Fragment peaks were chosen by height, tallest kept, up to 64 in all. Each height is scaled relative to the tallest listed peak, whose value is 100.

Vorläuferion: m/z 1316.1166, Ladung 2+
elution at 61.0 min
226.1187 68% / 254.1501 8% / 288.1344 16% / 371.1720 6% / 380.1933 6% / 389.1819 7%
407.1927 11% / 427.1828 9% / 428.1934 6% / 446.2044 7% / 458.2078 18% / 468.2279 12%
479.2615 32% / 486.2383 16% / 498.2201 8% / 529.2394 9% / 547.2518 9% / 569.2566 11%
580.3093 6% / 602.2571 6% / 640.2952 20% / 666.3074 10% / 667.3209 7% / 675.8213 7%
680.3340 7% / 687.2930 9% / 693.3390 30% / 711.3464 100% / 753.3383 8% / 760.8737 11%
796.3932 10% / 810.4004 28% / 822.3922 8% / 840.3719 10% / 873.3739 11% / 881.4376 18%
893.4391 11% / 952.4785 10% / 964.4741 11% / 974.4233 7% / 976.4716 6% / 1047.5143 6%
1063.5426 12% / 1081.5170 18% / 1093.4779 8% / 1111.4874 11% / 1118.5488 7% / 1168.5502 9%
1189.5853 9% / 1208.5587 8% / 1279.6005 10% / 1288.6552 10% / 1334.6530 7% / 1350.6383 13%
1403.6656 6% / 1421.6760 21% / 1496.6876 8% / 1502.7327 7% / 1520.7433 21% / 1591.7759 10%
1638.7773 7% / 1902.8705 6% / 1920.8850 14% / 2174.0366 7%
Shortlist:
1) MTPQPGVPAEEAAAAVAAESSTGTWTT, 0.90
Molecular formula: C112H175N29O42S; Calculated mass: 2630.2170 Da; Explained intensity: 61%; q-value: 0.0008; Protein's organism: Synechocystis sp.; Precursor neutral mass: 2630.219 Da
Labelled peaks: 407.1927 is y3, 666.3074 is y6, 753.3383 is y7, 840.3719 is y8, 1111.4874 is y11, 1920.8850 is y20, 2174.0366 is y23, 458.2078 is b4, 711.3464 is b7, 1208.5587 is b12, 1279.6005 is b13, 1350.6383 is b14, 1421.6760 is b15, 1520.7433 is b16, 1591.7759 is b17, 389.1819 is y3-H2O, 547.2518 is y5-H2O, 1093.4779 is y11-H2O, 1902.8705 is y20-H2O, 693.3390 is b7-H2O, 1403.6656 is b15-H2O, 1502.7327 is b16-H2O, 226.1187 is PQ internal, 254.1501 is PGV internal, 288.1344 is TW internal, 380.1933 is PQPG internal, 427.1828 is PAEE internal, 446.2044 is TGTW internal, 479.2615 is PQPGV internal, 498.2201 is PAEEA internal, 569.2566 is PAEEAA internal

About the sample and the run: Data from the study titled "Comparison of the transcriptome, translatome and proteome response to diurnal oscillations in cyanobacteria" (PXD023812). The sample under study is from Synechocystis sp. PCC 6803 substr. GT-I. Sample conditions: strain: PCC 6803 substrain GT-I; material: cells; medium: BG-11; setting: turbidostat photobioreactor, artificial day-night light regime, 7% CO2. For digestion, trypsin was used. Run on Q Exactive HF, fragmented with HCD.